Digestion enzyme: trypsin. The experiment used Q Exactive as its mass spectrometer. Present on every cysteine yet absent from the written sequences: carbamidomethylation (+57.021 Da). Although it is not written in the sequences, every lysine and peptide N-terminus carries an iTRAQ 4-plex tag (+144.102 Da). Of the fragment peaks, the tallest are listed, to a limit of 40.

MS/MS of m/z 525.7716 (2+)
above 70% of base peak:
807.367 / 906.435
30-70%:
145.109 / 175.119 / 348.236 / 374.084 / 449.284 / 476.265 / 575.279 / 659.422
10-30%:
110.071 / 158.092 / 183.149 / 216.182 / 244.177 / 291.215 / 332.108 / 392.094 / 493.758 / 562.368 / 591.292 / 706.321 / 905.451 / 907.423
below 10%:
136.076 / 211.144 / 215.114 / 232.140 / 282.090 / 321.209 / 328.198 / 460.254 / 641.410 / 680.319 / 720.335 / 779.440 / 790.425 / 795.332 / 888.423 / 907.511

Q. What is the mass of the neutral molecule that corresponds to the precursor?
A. 1049.529 Da, from (m/z − 1.00728) × 2.

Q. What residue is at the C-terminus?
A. Residue: arginine (R).

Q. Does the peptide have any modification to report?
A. No, none to report.

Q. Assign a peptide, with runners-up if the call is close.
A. VSEDMLGR (99%)

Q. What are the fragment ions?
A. 145.109 [intact tag], 158.092 [y1-NH3], 175.119 [y1], 215.114 [y2-NH3], 216.182 [a1], 232.140 [y2], 244.177 [b1], 328.198 [y3-NH3], 332.108 [internal SED], 460.254 [b3], 476.265 [y4], 575.279 [b4], 591.292 [y5], 706.321 [b5], 720.335 [y6], 807.367 [y7]

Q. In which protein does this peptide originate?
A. V-type proton ATPase subunit B, kidney isoform (Atp6v1b1, Q91YH6), residues 117 to 124 (other genes whose proteins hold it: 1).

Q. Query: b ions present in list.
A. b1, b3, b4 and b5.

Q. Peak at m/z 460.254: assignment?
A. m/z 460.254 is labelled b3, which refers to the first 3 residues (VSE), charge 1+.

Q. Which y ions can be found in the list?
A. y1, y2, y4, y5, y6 and y7.